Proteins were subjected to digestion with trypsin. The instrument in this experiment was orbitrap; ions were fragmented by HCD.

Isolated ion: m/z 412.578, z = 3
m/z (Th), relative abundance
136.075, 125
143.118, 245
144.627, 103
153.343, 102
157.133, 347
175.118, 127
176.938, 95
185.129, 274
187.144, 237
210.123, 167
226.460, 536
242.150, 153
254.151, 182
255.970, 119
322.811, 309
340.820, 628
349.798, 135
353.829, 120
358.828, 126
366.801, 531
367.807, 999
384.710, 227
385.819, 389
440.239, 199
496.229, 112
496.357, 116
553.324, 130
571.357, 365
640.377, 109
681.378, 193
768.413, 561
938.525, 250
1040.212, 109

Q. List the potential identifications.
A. IALGISGAIQHR
Conf.: 99%

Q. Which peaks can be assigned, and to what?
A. y7 at 768.413; a2 at 157.133; b2 at 185.129; y9 at 938.525; y7++ at 384.710; y3 at 440.239; y6 at 681.378; internal ALG at 242.150; y4 at 553.324; y1 at 175.118

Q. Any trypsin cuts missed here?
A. Zero missed sites.

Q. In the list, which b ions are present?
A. b2.

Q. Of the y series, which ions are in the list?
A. y1, y3, y4, y6, y7 and y9.

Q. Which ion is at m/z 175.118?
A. The peak at m/z 175.118 is y1: the last residue (R), charge 1+.